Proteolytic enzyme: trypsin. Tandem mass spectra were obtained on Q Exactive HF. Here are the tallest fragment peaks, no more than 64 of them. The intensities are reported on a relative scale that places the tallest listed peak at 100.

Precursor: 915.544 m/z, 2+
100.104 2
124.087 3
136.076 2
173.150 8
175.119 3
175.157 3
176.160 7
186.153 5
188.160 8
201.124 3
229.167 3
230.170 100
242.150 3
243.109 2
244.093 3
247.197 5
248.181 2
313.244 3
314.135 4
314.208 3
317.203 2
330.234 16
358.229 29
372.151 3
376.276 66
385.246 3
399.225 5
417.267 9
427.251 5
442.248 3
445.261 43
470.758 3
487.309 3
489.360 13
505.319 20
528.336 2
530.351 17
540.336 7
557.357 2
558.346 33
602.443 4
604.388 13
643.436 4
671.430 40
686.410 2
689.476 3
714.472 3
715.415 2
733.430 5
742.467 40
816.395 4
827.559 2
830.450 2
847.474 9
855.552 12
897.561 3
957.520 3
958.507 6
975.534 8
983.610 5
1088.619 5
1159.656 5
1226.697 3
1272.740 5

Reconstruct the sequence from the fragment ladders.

A neutral mass of 1829.073 Da follows from the precursor at m/z 915.544 with charge 2+.

Starting from water plus a proton (19.018), the y series reads from the C-terminus:
y1 376.276: +357.258 = K(+229.16)
y2 505.319: +129.043 = E
y3 604.388: +99.069 = V
y4 733.430: +129.042 = E
y5 847.474: +114.044 = N
y6 975.534: +128.060 = Q
y7 1088.619: +113.085 = L/I
y8 1159.656: +71.037 = A
y9 1272.740: +113.084 = L/I
End of the y ladder to MH+: 557.34 = a gap of unknown composition

Series: b; read from: N-terminus; start: a proton (1.007):
b1 358.229: +357.222 = Q with the terminal +229.16
b2 445.261: +87.032 = S
b3 558.346: +113.085 = L/I
b4 671.430: +113.084 = L/I
b5 742.467: +71.037 = A
b6 855.552: +113.085 = L/I
b7 983.610: +128.058 = Q
b9 1226.697: +243.087 = a gap that fits D + Q, or E + N, or G + W (order open)
Delta mass, final b ion to full peptide (MH+ minus water): 585.37 = a gap of unknown composition

The peptide in the match is [+229.1629]-QSILAIQNEVEK[+229.1629], at 1829.066 Da by calculation. These steps cannot tell L from I.

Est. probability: 0.99
Assigned peaks:
201.124: int(SI)
230.170: cleaved tag
242.150: int(IQ)
243.109: int(QN)
244.093: int(NE)
314.208: int(SIL)
330.234: a1
358.229: b1
372.151: int(QNE)
376.276: y1
385.246: int(SILA)
417.267: a2
427.251: b2-H2O
445.261: b2
487.309: y2-H2O
505.319: y2
530.351: a3
540.336: b3-H2O
558.346: b3
604.388: y3
643.436: a4
671.430: b4
714.472: a5
715.415: y4-H2O
733.430: y4
742.467: b5
827.559: a6
830.450: y5-NH3
847.474: y5
855.552: b6
957.520: y6-H2O
958.507: y6-NH3
975.534: y6
983.610: b7
1088.619: y7
1159.656: y8
1226.697: b9
1272.740: y9